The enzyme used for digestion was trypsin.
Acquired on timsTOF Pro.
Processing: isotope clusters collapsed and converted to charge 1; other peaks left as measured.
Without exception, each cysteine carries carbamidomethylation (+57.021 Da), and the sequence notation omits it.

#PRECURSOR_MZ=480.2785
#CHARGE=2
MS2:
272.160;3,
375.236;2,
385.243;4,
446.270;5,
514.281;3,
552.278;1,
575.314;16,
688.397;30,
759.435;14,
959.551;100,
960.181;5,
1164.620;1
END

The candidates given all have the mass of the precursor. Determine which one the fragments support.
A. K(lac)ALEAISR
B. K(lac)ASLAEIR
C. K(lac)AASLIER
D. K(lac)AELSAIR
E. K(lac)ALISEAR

Candidate A, K(lac)ALEAISR. b and y ions with a match: 8 for A, 3 for B, 3 for C, 5 for D and 5 for E.

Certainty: very likely
Peak annotations: {"b2+": 272.160, "y3+": 375.236, "b3+": 385.243, "y4+": 446.270, "b4+": 514.281, "y5+": 575.314, "y6+": 688.397, "y7+": 759.435, "precursor+": 959.551}